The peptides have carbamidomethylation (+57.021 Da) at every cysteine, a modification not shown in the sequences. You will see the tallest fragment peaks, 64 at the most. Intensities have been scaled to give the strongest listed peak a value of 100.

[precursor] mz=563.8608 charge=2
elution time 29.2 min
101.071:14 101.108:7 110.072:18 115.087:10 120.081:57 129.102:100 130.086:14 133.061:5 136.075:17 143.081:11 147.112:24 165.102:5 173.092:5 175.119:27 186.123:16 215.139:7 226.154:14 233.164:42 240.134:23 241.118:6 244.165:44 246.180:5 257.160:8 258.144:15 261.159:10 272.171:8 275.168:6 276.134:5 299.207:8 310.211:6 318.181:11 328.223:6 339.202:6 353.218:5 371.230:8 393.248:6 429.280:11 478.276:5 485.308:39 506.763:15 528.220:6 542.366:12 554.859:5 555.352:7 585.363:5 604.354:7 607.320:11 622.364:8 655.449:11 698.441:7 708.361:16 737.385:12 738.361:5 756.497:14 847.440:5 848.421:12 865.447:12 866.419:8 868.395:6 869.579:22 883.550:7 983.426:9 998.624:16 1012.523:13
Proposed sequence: KELTLLGKPK (almost certain)
Explained intensity: 44%
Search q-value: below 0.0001
Neutral mass: 1125.707 Da
Residues the ladder does not order: G7-K8
Assigned peaks: {"147.11": "y1", "244.17": "y2", "429.28": "y4", "542.37": "y5", "655.45": "y6", "328.22": "y6++", "756.50": "y7", "869.58": "y8", "998.62": "y9", "258.14": "b2", "371.23": "b3", "585.36": "b5", "698.44": "b6", "883.55": "b8", "129.10": "y1-H2O", "130.09": "y1-NH3", "226.15": "y2-H2O", "240.13": "b2-H2O", "241.12": "b2-NH3", "353.22": "b3-H2O", "101.11": "a1", "554.86": "precursor-H2O++", "555.35": "precursor-NH3++", "299.21": "int(LGK)"}

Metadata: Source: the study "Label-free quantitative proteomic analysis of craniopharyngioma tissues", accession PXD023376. The material is from Homo sapiens. Label-free proteomic comparison of the two craniopharyngioma subtypes, adamantinomatous (ACP) and papillary (PCP), using frozen tumor tissue. Six ACP and six PCP tumors were each analysed by single-run LC-MS/MS to find subtype-associated protein changes. Sample conditions: material: tumor tissue; clinical group: adamantinomatous craniopharyngioma. Enzyme: trypsin. MS instrument: Q Exactive Plus | fragmentation: HCD.